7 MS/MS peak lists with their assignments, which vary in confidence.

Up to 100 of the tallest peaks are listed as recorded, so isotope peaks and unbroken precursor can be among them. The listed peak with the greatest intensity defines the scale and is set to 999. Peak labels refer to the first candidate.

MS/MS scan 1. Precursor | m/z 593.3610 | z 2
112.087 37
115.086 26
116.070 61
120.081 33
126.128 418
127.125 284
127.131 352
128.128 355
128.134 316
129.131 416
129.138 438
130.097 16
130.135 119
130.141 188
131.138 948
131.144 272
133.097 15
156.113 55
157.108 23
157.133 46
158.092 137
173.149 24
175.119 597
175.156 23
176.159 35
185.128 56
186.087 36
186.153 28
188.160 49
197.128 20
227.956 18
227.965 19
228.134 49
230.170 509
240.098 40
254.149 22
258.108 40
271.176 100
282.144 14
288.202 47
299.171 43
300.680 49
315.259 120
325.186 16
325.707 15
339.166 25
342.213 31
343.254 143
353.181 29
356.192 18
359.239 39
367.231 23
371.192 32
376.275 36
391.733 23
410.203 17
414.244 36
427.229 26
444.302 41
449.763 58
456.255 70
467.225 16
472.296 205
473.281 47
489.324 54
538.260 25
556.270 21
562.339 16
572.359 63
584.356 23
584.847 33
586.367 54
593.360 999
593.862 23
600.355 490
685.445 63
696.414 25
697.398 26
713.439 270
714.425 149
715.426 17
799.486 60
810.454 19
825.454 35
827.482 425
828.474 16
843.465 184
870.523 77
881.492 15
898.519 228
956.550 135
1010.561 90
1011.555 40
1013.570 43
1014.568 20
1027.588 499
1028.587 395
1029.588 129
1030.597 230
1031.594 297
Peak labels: 112.087 is imm(R-NH3), 126.128 is tag reporter, 127.125 is tag reporter, 127.131 is tag reporter, 128.128 is tag reporter, 128.134 is tag reporter, 129.131 is tag reporter, 129.138 is tag reporter, 130.135 is tag reporter, 130.141 is tag reporter, 131.138 is tag reporter, 131.144 is tag reporter, 157.108 is y1-H2O, 157.133 is internal AI-CO, 158.092 is y1-NH3, 175.119 is y1, 185.128 is internal AI, 186.087 is internal NA, 228.134 is internal LN, 230.170 is whole tag, 258.108 is internal Q[+0.9840]Q, 271.176 is y2-NH3, 288.202 is y2, 299.171 is internal LNA, 315.259 is a1, 342.213 is y3-NH3, 343.254 is b1, 356.192 is internal QLN, 359.239 is y3, 371.192 is internal Q[+0.9840]QL, 427.229 is internal QLNA, 444.302 is a2, 456.255 is y4-NH3, 472.296 is b2, 473.281 is y4, 572.359 is a3, 584.356 is p-H2O++, 584.847 is p-NH3++, 586.367 is y5, 593.360 is p++, 593.862 is p++ isotope, 600.355 is b3, 685.445 is a4, 696.414 is b4-NH3, 697.398 is y6-NH3, 713.439 is b4, 714.425 is y6, 715.426 is y6 isotope, 799.486 is a5, 810.454 is b5-NH3, 827.482 is b5, 843.465 is y7, 870.523 is a6, 881.492 is b6-NH3, 898.519 is b6
Candidate sequences:
1) [+229.1629]-LQ[+0.9840]QLNAIR	secure, 99%
Molecular formula: C49[13C]4H93N14[15N]O15
Precursor error: -0.5 ppm
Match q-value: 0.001

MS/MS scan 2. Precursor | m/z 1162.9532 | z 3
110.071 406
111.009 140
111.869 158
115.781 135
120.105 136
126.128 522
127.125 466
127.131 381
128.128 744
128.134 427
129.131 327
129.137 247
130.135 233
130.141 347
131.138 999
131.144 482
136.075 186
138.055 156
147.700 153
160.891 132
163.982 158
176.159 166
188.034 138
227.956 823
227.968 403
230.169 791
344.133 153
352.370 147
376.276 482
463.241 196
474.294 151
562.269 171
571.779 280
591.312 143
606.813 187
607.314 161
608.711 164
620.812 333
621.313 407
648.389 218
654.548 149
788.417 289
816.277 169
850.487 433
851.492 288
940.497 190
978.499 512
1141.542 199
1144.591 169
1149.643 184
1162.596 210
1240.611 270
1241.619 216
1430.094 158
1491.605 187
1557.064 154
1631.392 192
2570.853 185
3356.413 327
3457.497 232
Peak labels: 110.071 is imm(H), 126.128 is tag reporter, 127.125 is tag reporter, 127.131 is tag reporter, 128.128 is tag reporter, 128.134 is tag reporter, 129.131 is tag reporter, 129.137 is tag reporter, 130.135 is tag reporter, 130.141 is tag reporter, 131.138 is tag reporter, 131.144 is tag reporter, 230.169 is whole tag, 376.276 is y1, 463.241 is b6++, 562.269 is b8-H2O++, 620.812 is b9++, 621.313 is b9++ isotope, 788.417 is b5, 850.487 is y5, 851.492 is y5 isotope, 1141.542 is b8, 1240.611 is b9, 1241.619 is b9 isotope
Candidate sequences:
1) [+229.1629]-GEPQFHSEVPVSIEIIETDANIPTFEK[+229.1629] at M+2	uncertain, 45%
2) [+229.1629]-GEPQFHSEVPVSIEIIETDAN[+0.9840]IPTFEK[+229.1629] at M+1	outside chance, 15%

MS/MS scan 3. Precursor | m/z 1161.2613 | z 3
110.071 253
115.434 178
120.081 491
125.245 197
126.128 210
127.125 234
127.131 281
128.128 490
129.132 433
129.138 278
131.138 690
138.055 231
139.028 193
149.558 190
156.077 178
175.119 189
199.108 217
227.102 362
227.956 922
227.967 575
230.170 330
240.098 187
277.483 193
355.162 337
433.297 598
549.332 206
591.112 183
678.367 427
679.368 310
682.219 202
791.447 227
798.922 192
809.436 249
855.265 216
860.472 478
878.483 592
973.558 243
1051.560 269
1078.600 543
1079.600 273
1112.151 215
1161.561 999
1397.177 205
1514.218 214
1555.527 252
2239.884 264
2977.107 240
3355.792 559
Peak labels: 120.081 is imm(F), 126.128 is tag reporter, 127.125 is tag reporter, 127.131 is tag reporter, 128.128 is tag reporter, 129.132 is tag reporter, 129.138 is tag reporter, 131.138 is tag reporter, 230.170 is whole tag, 355.162 is internal PEQ, 433.297 is y2, 678.367 is b4, 679.368 is b4 isotope, 791.447 is b5, 809.436 is y5, 860.472 is b6-H2O, 878.483 is b6, 973.558 is b7-H2O, 1051.560 is y7, 1078.600 is b8, 1079.600 is b8 isotope
Candidate sequences:
1) [+229.1629]-GDYLLSISPPPGWSFEPEQVELNFDGK[+229.1629] at M+2	uncertain, 55%
2) [+229.1629]-GDYLLSISPPPGWSFEPEQ[+0.9840]VELNFDGK[+229.1629] at M+1	outside chance, 35%

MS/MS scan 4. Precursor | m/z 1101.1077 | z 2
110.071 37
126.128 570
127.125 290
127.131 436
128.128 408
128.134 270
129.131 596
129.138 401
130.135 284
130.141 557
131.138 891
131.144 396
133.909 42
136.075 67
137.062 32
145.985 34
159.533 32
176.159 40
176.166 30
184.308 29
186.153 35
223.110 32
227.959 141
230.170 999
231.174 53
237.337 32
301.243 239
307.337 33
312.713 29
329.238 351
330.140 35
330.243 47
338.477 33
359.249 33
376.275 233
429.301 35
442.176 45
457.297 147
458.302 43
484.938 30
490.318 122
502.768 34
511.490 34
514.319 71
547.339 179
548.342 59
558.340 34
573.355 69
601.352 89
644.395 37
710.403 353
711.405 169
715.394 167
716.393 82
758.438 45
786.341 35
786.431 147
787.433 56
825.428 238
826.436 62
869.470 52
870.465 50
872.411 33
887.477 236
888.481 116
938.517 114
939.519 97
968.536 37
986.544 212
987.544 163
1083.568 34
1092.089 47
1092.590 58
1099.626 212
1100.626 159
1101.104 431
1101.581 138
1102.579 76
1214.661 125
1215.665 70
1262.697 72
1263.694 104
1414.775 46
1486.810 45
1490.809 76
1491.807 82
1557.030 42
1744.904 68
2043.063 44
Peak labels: 126.128 is tag reporter, 127.125 is tag reporter, 127.131 is tag reporter, 128.128 is tag reporter, 128.134 is tag reporter, 129.131 is tag reporter, 129.138 is tag reporter, 130.135 is tag reporter, 130.141 is tag reporter, 131.138 is tag reporter, 131.144 is tag reporter, 136.075 is imm(Y), 230.170 is whole tag, 231.174 is whole tag isotope, 301.243 is a1, 329.238 is b1, 330.140 is internal GSNA, 330.243 is b1 isotope, 359.249 is y1-NH3, 376.275 is y1, 429.301 is a2, 457.297 is b2, 458.302 is b2 isotope, 490.318 is y2, 514.319 is b3, 547.339 is y3, 548.342 is y3 isotope, 573.355 is a4, 601.352 is b4, 710.403 is y4, 711.405 is y4 isotope, 715.394 is b5, 716.393 is b5 isotope, 758.438 is a6, 786.431 is b6, 787.433 is b6 isotope, 825.428 is y5, 826.436 is y5 isotope, 869.470 is b7-H2O, 887.477 is b7, 888.481 is b7 isotope, 938.517 is y6, 939.519 is y6 isotope, 968.536 is b8-H2O, 986.544 is b8, 987.544 is b8 isotope, 1083.568 is y7-H2O, 1092.089 is p-NH3++, 1092.590 is p-NH3++ isotope, 1214.661 is y8, 1215.665 is y8 isotope, 1262.697 is b10, 1263.694 is b10 isotope, 1414.775 is y10, 1490.809 is b12, 1491.807 is b12 isotope
Candidate sequences:
1) [+229.1629]-VQGSNATVLYIDYGNK[+229.1629] at M+1	secure, 99%
Molecular formula: C93[13C]8H160N22[15N]2O30
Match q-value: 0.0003
Protein: Staphylococcal nuclease domain-containing protein 1 (Tudor-SN, Q9W0S7)

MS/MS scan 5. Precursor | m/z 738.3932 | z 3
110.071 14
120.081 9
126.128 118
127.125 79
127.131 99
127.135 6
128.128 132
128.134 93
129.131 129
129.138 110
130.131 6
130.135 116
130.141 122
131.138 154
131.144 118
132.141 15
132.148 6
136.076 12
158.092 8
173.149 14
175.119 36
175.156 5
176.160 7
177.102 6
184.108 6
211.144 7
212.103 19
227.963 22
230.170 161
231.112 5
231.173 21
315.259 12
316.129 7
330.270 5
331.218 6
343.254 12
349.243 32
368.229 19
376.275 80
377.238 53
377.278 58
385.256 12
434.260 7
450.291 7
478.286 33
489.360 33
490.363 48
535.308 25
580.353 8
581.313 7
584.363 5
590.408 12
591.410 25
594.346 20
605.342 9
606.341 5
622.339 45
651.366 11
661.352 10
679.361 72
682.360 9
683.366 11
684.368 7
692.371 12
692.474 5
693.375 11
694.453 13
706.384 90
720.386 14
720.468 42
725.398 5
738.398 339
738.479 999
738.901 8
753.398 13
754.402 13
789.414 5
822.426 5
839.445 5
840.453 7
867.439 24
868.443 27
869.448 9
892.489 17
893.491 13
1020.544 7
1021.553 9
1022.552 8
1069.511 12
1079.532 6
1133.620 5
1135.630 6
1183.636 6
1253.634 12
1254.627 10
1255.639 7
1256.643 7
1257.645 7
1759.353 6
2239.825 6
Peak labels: 126.128 is tag reporter, 127.125 is tag reporter, 127.131 is tag reporter, 127.135 is tag reporter, 128.128 is tag reporter, 128.134 is tag reporter, 129.131 is tag reporter, 129.138 is tag reporter, 130.131 is tag reporter, 130.135 is tag reporter, 130.141 is tag reporter, 131.138 is tag reporter, 131.144 is tag reporter, 132.141 is tag reporter isotope, 132.148 is tag reporter isotope, 136.076 is imm(Y), 158.092 is y1-NH3, 175.119 is y1, 230.170 is whole tag, 231.173 is whole tag isotope, 331.218 is b1, 368.229 is y3-NH3, 385.256 is y3, 581.313 is b3, 605.342 is y5, 606.341 is y5 isotope, 682.360 is b4, 683.366 is b4 isotope, 684.368 is b4 2nd isotope, 692.371 is y6, 693.375 is y6 isotope, 725.398 is a5, 753.398 is b5, 754.402 is b5 isotope, 839.445 is a6, 840.453 is a6 isotope, 867.439 is b6, 868.443 is b6 isotope, 869.448 is b6 2nd isotope, 892.489 is y8, 893.491 is y8 isotope, 1020.544 is y9, 1021.553 is y9 isotope, 1022.552 is y9 2nd isotope, 1133.620 is y10
Candidate sequences:
1) [+229.1629]-TSYTANPNLQSLSGYPLR at M+2	probable, 85%
Molecular formula: C95[13C]4H156N25[15N]O31
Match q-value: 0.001
Protein: Coatomer subunit alpha (alphaCOP, O77285)

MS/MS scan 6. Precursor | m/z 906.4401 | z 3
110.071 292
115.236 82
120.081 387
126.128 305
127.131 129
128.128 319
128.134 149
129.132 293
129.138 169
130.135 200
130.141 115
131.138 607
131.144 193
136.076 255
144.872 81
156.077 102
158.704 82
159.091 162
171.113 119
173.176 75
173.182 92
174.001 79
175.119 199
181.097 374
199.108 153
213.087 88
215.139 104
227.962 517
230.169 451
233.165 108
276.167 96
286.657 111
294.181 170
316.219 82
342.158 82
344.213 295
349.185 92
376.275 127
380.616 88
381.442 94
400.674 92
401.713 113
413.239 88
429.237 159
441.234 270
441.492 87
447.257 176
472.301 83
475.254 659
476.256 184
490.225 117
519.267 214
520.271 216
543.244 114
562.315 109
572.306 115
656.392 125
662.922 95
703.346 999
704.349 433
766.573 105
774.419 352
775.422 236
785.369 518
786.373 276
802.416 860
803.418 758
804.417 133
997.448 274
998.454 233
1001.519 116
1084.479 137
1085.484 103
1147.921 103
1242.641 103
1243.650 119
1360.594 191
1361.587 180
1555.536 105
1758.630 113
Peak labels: 110.071 is imm(H), 120.081 is imm(F), 126.128 is tag reporter, 127.131 is tag reporter, 128.128 is tag reporter, 128.134 is tag reporter, 129.132 is tag reporter, 129.138 is tag reporter, 130.135 is tag reporter, 130.141 is tag reporter, 131.138 is tag reporter, 131.144 is tag reporter, 159.091 is imm(W), 171.113 is internal PT-CO, 175.119 is y1, 181.097 is internal PT-H2O, 199.108 is internal PT, 213.087 is internal PD, 215.139 is internal TL, 230.169 is whole tag, 276.167 is y2, 316.219 is a1, 344.213 is b1, 441.234 is internal PTLE, 447.257 is a2, 475.254 is b2, 476.256 is b2 isotope, 490.225 is y8-H2O++, 519.267 is y4, 520.271 is y4 isotope, 572.306 is b3, 703.346 is b4, 704.349 is b4 isotope, 774.419 is a5, 775.422 is a5 isotope, 785.369 is y6, 786.373 is y6 isotope, 802.416 is b5, 803.418 is b5 isotope, 804.417 is b5 2nd isotope, 997.448 is y8, 998.454 is y8 isotope, 1084.479 is y9, 1085.484 is y9 isotope, 1242.641 is b9, 1243.650 is b9 isotope, 1360.594 is y11, 1361.587 is y11 isotope
Candidate sequences:
1) [+229.1629]-NMPMVPTLELFESPDHEGWTR at M+2	secure, 99%
Molecular formula: C118[13C]4H184N29[15N]O36S2
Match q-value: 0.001
Protein: Cytosol aminopeptidase (S-Lap7, Q500X4)

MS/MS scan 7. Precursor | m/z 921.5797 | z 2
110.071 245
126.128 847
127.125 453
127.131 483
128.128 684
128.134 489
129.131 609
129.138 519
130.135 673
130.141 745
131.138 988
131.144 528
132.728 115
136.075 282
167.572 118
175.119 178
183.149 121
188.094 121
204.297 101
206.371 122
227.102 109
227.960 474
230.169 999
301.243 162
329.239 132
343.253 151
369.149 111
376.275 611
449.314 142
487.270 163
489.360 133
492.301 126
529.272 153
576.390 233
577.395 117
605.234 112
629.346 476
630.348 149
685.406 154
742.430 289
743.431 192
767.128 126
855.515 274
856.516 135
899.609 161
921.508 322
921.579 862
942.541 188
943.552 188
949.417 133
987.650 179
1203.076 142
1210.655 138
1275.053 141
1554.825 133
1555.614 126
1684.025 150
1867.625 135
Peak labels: 126.128 is tag reporter, 127.125 is tag reporter, 127.131 is tag reporter, 128.128 is tag reporter, 128.134 is tag reporter, 129.131 is tag reporter, 129.138 is tag reporter, 130.135 is tag reporter, 130.141 is tag reporter, 131.138 is tag reporter, 131.144 is tag reporter, 230.169 is whole tag, 301.243 is a1, 329.239 is b1, 376.275 is y1, 489.360 is y2, 576.390 is y3, 577.395 is y3 isotope, 629.346 is b4, 630.348 is b4 isotope, 742.430 is b5, 743.431 is b5 isotope, 855.515 is b6, 856.516 is b6 isotope, 899.609 is y6, 942.541 is b7, 943.552 is b7 isotope
Candidate sequences:
1) [+229.1629]-VGQDIISPIISIK[+229.1629] at M+1	secure, 99%
Molecular formula: C79[13C]8H151N17[15N]2O23
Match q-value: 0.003
Protein: Protein sly1 homolog (Slh, Q24179)

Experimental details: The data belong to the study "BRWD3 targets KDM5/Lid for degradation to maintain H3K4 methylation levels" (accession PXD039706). The sample originates from Drosophila melanogaster. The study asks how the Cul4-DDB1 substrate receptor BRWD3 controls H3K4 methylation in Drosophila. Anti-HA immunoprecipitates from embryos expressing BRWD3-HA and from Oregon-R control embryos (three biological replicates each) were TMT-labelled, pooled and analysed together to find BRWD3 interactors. Conditions of this sample: material: embryos; time: 18-24 h after egg laying; extract: anti-HA immunoprecipitation; mixed conditions: BRWD3-HA IP and Oregon-R control IP, 3 replicates each. Peptides were produced with trypsin as the protease. Setup: Orbitrap Fusion, HCD.